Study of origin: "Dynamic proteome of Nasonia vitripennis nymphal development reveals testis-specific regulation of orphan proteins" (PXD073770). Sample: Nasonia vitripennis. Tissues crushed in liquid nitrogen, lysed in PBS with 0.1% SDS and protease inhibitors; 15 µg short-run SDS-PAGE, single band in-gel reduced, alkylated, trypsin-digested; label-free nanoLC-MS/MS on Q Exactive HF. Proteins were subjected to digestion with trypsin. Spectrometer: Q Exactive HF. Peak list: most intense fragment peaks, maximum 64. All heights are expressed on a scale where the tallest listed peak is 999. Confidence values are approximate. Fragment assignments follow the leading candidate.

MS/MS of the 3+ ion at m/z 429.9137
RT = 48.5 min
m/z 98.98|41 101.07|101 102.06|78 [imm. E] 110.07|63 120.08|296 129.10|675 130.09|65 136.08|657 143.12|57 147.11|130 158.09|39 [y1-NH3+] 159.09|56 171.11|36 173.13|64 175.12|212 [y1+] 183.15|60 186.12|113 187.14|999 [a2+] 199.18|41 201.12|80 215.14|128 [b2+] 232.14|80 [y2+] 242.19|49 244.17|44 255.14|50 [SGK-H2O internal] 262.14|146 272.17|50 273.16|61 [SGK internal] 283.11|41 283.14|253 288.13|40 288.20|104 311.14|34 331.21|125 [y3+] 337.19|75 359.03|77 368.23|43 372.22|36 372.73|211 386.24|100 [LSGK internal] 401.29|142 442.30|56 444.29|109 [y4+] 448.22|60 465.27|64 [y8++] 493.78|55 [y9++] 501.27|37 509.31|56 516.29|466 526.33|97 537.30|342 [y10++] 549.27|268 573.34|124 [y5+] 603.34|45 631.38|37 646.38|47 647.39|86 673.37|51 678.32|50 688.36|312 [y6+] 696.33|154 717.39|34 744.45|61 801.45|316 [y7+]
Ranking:
* TLSGKLDEIVGR [confident]
Modified residues: none; Elemental formula: C55H98N16O19; Precursor error: -0.1 ppm; Bond coverage: 10 of 11; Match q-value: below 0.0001; Organism: Nasonia vitripennis; Stretches of unproven order: T1-L2